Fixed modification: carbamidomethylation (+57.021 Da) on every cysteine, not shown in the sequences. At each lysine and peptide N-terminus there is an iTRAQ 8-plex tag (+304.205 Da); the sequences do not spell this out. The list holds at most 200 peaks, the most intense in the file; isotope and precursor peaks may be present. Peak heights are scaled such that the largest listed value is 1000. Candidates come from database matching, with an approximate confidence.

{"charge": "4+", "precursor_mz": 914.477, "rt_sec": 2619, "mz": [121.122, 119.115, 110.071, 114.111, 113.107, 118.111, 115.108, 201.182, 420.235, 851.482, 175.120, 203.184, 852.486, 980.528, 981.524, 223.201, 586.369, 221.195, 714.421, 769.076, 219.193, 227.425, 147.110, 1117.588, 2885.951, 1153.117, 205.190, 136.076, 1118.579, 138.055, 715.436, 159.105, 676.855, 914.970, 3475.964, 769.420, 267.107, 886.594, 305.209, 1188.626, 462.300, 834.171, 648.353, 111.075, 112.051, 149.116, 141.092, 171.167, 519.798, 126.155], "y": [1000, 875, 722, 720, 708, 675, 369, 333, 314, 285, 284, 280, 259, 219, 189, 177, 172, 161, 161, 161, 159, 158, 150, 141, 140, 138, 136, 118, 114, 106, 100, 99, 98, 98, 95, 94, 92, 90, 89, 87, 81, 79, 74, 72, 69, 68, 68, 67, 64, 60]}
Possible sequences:
* DAKDKLESEMEDAYHEHQANLLR (probable, 90%)
Mods: only the fixed ones
Elemental formula: C136[13C]21H252N43[15N]3O51S
Calculated mass: 3653.8876 Da
Cleavages seen: 9 of 22
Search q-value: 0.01
Order not fixed by the main ion series: A2-K3, K5-Y14, A19-L22
Interpreted peaks:
reporter	121.122
reporter	119.115
H immonium	110.071
reporter	114.111
reporter	113.107
reporter	118.111
reporter	115.108
b1	420.235
y7	851.482
y1	175.120
y7 iso1	852.486
y8	980.528
y8 iso1	981.524
y5	586.369
y6	714.421
y9	1117.588
Y immonium	136.076
internal-HE	267.107
b3++	462.300
H immonium iso1	111.075
b4++	519.798

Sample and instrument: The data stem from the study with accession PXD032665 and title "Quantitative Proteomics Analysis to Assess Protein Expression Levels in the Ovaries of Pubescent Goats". Source organism: Capra hircus. Experimental condition: strain: Anhui white goat; material: ovary; itraq mix: prepubertal and pubertal ovaries. Protease for the digest: trypsin. Source instrument: Q Exactive HF.